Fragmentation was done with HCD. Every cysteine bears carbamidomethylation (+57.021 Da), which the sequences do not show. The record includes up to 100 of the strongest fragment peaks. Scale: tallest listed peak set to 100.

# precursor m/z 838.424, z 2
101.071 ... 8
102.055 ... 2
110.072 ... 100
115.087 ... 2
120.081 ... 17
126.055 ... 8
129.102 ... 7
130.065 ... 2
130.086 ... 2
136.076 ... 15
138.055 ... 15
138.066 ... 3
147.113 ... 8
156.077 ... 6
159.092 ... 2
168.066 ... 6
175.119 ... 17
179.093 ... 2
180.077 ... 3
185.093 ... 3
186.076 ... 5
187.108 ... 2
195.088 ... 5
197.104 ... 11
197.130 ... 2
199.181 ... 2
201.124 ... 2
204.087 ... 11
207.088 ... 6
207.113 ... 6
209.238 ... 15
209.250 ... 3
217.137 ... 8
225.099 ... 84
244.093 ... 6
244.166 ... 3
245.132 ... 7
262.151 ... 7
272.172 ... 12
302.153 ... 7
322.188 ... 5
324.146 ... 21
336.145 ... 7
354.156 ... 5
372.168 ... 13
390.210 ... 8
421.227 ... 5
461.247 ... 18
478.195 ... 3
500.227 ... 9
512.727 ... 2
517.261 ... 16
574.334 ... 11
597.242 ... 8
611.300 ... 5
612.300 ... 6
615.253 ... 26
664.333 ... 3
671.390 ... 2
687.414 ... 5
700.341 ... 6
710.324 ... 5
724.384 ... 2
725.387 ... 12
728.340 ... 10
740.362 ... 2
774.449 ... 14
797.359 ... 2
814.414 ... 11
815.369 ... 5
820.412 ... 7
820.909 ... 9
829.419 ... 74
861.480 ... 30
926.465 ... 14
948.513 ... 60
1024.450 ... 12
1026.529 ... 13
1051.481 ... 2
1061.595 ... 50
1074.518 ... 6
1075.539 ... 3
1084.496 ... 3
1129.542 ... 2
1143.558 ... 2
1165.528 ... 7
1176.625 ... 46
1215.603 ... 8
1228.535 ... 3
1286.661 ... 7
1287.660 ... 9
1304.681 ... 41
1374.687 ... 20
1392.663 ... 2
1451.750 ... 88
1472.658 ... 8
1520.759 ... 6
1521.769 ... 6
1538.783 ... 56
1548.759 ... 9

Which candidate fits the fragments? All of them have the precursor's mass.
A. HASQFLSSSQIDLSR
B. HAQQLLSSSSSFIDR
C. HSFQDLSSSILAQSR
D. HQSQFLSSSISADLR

Select C (HSFQDLSSSILAQSR). b and y ions that find a matching peak: 3 for A, 2 for B, 21 for C and 2 for D.

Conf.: 0.99
Fragment annotation: y1 (175.119); y2 (262.151); y3 (390.210); y4 (461.247); y5 (574.334); y6 (687.414); y7 (774.449); y8 (861.480); y9 (948.513); y10 (1061.595); y11 (1176.625); y12 (1304.681); y13 (1451.750); y14 (1538.783); b2 (225.099); b3 (372.168); b4 (500.227); b5 (615.253); b6 (728.340); b7 (815.369); b11 (1215.603); y12-NH3 (1287.660); y14-NH3 (1521.769); b2-H2O (207.088); b3-H2O (354.156); b5-H2O (597.242); b6-H2O (710.324); b7-H2O (797.359); a2 (197.104); a6 (700.341); prec-H2O^2 (829.419); int LS (201.124); int QD (244.093); int SFQD (478.195); immonium Q (101.071); immonium H (110.072); immonium F (120.081)